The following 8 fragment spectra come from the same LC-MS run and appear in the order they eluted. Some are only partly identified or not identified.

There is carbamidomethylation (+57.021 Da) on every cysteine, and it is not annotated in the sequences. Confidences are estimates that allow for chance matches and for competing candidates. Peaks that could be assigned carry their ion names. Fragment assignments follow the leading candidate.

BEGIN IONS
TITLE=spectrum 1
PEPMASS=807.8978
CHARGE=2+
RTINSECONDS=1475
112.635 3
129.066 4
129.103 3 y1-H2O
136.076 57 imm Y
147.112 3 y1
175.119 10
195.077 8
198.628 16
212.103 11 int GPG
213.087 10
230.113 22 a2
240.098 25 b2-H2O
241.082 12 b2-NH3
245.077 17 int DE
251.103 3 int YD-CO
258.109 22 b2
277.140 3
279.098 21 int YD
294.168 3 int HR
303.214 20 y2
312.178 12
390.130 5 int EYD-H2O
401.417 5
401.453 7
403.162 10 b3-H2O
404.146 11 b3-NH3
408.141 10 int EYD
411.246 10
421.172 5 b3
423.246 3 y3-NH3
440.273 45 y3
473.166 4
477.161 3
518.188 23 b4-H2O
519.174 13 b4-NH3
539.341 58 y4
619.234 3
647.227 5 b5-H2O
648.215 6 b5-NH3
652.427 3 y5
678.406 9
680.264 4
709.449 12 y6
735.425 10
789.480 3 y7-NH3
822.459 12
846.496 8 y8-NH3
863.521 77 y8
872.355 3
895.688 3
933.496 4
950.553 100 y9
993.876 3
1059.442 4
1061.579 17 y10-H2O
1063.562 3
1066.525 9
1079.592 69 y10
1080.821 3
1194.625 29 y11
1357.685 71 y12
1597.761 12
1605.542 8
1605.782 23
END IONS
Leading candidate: QEYDESGPGIVHRK
How sure: 0.99

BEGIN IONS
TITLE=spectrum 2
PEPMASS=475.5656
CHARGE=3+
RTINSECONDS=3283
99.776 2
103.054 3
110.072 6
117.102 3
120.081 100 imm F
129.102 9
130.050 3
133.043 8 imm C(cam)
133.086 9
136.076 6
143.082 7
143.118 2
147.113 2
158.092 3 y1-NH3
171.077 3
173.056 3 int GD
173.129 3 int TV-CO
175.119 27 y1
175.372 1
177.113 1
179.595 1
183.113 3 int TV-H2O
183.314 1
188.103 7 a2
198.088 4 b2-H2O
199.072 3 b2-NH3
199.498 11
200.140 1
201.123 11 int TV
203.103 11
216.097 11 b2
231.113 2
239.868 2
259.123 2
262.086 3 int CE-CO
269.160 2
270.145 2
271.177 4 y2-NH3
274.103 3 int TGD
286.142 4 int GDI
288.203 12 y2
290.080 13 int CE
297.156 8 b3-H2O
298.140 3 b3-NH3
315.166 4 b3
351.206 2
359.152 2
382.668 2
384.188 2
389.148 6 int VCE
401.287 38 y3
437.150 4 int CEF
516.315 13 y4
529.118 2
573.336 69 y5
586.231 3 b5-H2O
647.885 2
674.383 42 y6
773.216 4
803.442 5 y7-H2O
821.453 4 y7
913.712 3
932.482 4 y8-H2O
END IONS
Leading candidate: NTVCEFTGDILR
How sure: 0.99

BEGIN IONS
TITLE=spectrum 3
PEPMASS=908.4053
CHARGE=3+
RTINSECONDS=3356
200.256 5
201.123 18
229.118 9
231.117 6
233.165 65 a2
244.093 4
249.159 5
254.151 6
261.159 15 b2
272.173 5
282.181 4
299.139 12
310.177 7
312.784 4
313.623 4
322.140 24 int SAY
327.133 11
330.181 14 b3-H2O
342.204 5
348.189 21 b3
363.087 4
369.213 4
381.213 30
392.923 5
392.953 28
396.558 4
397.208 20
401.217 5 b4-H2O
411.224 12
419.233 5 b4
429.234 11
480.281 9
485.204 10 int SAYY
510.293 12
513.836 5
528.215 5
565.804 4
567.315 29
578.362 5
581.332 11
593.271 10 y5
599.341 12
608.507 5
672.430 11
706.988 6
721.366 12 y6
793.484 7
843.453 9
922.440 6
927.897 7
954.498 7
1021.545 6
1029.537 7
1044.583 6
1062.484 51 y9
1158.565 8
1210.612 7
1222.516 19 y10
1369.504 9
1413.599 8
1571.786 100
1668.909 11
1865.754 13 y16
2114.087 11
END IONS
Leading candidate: FLSAYYIGDLDQDCPEDKNMNSK
How sure: 0.90

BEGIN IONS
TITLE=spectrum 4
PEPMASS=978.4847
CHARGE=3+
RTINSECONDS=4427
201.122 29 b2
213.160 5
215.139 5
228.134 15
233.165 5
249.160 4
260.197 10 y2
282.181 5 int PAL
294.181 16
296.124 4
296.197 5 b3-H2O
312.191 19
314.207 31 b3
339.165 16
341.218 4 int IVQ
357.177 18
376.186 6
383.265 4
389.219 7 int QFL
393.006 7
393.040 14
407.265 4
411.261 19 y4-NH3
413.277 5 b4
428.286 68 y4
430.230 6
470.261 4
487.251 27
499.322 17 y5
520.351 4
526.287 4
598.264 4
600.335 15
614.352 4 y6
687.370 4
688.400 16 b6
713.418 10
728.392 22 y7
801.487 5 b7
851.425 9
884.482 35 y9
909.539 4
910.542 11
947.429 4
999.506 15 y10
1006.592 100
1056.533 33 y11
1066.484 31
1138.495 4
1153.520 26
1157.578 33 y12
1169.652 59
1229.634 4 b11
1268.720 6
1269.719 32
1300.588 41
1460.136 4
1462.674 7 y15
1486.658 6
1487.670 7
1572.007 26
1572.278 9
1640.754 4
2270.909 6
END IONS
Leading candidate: SLIVQFLQQDGEISAM(+15.99)TGDGVNDAPALK
How sure: 0.90
Probable co-eluting peptide: IFDPTLVYPPVIIGPEGK (2+), giving b3 376.186, y4 430.230, y5 487.251, y6 600.335, b6 687.370, y7 713.418, y9 909.539, y10 1006.592, y11 1169.652, y12 1268.720

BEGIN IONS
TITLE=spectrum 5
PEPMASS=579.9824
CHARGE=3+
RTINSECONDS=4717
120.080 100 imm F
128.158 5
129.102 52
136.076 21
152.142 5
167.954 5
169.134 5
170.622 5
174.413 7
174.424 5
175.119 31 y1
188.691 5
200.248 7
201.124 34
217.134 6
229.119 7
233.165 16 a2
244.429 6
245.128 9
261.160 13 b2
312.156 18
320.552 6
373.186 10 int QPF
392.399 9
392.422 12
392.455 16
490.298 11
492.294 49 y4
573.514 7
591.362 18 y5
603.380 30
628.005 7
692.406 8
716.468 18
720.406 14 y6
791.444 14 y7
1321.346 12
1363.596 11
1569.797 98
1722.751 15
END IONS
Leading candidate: FLSQPFQVAEVFIGR
How sure: 0.90

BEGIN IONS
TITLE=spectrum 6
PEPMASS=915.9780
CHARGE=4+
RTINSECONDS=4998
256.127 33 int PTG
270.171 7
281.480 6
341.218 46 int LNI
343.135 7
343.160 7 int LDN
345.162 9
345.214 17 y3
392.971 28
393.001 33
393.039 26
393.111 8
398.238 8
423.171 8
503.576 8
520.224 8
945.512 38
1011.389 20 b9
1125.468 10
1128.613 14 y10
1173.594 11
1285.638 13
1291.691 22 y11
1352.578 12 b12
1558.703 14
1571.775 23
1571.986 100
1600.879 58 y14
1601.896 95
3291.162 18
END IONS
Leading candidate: YLDNTSDSDIVELNIPTGIPLVYELDANLKPTK
How sure: 0.60
Could also be: another sequence or form (confidence 0.40)

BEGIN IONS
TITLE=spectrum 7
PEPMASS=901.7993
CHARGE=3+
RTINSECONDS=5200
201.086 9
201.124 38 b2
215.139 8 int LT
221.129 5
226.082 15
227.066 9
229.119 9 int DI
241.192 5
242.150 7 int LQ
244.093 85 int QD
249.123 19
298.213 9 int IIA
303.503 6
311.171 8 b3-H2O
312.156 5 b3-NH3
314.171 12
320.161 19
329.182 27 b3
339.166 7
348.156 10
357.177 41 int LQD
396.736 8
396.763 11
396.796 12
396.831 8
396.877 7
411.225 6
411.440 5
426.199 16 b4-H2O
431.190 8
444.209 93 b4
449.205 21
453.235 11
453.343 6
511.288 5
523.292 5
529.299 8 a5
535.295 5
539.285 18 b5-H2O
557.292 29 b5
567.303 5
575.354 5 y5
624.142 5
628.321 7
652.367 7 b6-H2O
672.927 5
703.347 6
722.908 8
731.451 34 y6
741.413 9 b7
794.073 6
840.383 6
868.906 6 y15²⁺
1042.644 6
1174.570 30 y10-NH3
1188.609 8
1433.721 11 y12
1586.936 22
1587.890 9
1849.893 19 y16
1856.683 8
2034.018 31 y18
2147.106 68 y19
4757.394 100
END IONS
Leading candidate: SLQDIIAILGMDELSEEDRLTVSR
How sure: 0.99

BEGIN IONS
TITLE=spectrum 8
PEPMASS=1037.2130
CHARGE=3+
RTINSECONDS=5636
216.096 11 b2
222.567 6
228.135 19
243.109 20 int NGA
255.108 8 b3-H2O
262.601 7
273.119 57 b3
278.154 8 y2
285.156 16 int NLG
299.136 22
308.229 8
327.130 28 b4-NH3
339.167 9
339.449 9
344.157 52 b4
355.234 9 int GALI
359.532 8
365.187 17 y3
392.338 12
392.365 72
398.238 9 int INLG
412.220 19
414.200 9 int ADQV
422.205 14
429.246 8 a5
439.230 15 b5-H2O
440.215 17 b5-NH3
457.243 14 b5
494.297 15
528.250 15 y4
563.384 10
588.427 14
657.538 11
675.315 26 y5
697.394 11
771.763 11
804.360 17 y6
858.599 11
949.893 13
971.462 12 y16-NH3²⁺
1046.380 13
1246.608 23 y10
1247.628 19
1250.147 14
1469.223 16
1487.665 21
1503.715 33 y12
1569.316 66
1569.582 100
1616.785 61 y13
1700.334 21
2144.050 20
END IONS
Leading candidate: TNGALINLGILADQVIQESNKLEFYSMK
How sure: 0.90

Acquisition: The specimen is from Schistosoma mansoni. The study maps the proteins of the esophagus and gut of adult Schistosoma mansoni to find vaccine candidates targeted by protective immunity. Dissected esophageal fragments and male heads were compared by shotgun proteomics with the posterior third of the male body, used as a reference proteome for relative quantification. Sample details: material: esophageal fragment; time: adult, 45 days after mouse infection. Enzyme used for proteolysis: trypsin.